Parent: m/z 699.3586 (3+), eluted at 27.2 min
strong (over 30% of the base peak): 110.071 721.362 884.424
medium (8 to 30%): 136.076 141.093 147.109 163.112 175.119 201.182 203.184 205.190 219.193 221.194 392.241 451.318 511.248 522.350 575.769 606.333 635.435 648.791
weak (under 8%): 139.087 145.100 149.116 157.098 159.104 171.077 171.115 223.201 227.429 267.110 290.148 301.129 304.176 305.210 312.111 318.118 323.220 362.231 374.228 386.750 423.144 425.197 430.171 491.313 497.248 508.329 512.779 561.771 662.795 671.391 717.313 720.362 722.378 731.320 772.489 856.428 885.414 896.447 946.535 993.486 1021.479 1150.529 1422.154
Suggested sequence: (itraq8)-SVDDYHEC(pam)HLAK(itraq8)
Assignment confidence: 90%
Calculated monoisotopic mass: 2095.0618 Da
Bonds covered: 11 of 11
Measured neutral mass: 2095.054 Da
Peak annotations:
ion	m/z
Imm-H	110.071
Imm-Y	136.076
internal YH	301.129
cleaved tag	305.210
internal C(pam)H	312.111
y4++	386.750
b1	392.241
internal YHE	430.171
y1	451.318
b2	491.313
b6++	511.248
y2	522.350
b7++	575.769
b3	606.333
y3	635.435
b8++	662.795
b4	721.362
b9++	731.320
y4	772.489
a5	856.428
b5	884.424
y5	946.535
a6	993.486
b6	1021.479
b7	1150.529

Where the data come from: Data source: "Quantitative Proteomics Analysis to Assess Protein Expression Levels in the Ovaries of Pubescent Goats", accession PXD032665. The sample was taken from Capra hircus. Sample conditions: strain: Anhui white goat; material: ovary; itraq mix: prepubertal and pubertal ovaries. Protein cleavage by trypsin. The mass spectrometer was Q Exactive HF.